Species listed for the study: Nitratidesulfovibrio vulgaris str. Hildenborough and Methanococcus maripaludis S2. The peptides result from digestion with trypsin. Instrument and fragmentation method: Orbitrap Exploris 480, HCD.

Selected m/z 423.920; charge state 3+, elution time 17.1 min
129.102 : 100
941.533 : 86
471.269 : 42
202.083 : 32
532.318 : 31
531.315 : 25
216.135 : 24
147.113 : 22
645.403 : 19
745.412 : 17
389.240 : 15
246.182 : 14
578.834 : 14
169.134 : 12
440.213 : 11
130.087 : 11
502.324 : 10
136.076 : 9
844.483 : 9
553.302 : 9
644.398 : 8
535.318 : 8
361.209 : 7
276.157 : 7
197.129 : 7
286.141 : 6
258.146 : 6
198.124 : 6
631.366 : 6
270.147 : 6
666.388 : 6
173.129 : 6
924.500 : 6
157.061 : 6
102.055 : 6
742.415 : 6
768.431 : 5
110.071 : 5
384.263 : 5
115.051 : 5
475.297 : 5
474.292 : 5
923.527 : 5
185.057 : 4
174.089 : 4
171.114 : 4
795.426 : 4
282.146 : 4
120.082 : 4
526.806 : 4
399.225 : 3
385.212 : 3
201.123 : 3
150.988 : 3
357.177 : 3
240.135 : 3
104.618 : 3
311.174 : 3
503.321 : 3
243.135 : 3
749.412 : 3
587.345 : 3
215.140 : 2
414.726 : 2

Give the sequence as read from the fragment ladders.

With a charge of 3+, the precursor at m/z 423.920 amounts to 1268.738 Da as a neutral molecule.

y ions, from the C-terminus, starting at water plus a proton (19.018):
y1 147.113: +128.095 = K
y2 276.157: +129.044 = E
y3 389.240: +113.083 = L/I
y4 502.324: +113.084 = L/I
y5 631.366: +129.042 = E
y6 745.412: +114.046 = N
y7 844.483: +99.071 = V
y8 941.533: +97.050 = P
From the last y ion up to MH+: 328.21 = an unread stretch

b-ion ladder, read starting at the N-terminus, from a single proton (1.007):
b2 201.123: +200.116 = a gap that fits L/I + S, or T + V (order open)
b? 768.431: +567.308 = an unread stretch

Joining the ladders at b 201.123 and y 941.533: 128.10 = K

Reading, N- to C-terminus: [200.116]KPVNELLEK (unresolved stretches are given as masses). Each L may be isoleucine.

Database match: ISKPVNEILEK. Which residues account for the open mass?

IS weighs 200.116, for the gap of 200.116.
The whole peptide comes to 1268.734 Da, against 1268.738 measured.

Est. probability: 0.99
Fragment ions: 102.06 is Imm-E, 129.10 is y1-H2O, 130.09 is y1-NH3, 147.11 is y1, 173.13 is a2, 201.12 is b2, 258.15 is y2-H2O, 276.16 is y2, 311.17 is internal PVN, 357.18 is internal NEI, 389.24 is y3, 440.21 is internal PVNE, 471.27 is y8^2, 502.32 is y4, 526.81 is y9-NH3^2, 535.32 is y9^2, 553.30 is internal PVNEI, 578.83 is y10^2, 631.37 is y5, 666.39 is internal PVNEIL, 745.41 is y6, 768.43 is b7, 844.48 is y7, 923.53 is y8-H2O, 924.50 is y8-NH3, 941.53 is y8
Likely also present: SNIGIDVK (2+, m/z 423.24): 202.08 is b2, 246.18 is y2, 361.21 is y3, 474.29 is y4, 531.32 is y5, 644.40 is y6